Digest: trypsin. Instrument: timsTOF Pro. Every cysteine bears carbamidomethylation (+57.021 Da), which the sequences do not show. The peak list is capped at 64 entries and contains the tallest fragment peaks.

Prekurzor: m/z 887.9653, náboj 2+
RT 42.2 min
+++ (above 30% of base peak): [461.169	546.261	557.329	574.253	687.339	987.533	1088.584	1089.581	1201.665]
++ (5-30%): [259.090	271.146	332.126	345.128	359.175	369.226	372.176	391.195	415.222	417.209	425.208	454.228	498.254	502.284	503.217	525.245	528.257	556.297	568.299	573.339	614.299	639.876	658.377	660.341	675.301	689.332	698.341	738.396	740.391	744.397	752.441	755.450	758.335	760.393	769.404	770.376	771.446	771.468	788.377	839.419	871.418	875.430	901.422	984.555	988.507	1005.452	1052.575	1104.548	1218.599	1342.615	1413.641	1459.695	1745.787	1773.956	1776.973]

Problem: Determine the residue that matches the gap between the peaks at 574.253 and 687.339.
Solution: Gap 113.086: leucine or isoleucine (L/I), residue mass 113.084.

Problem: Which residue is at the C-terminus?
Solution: Lysine, i.e. K.

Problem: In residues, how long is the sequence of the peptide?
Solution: 16 amino acid residues.

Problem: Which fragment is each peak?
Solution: 557.329: y5, 658.377: y6 +T, 771.468: y7 +L, 987.533: y9 +TD, 1088.584: y10 +T, 1201.665: y11 +L, 332.126: b3 +AME, 461.169: b4 +E, 574.253: b5 +L, 687.339: b6 +L, 788.377: b7 +T, 1218.599: b11, 770.376: b7-H2O, 871.418: b8-H2O, 546.261: a5, 760.393: a7, 259.090: EE internal, 372.176: EEL internal, 503.217: MEEL internal, 1089.581: y10 isotope

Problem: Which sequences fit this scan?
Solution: AMEELLTTDLTPELAK [high, 99%]

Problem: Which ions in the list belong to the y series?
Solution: y5, y6, y7, y9, y10 and y11.

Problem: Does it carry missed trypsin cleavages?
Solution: Zero missed sites.

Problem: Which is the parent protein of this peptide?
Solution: Esterase lipase Family protein (CCNA_00388, A0A0H3C6Q2), residues 212 to 227.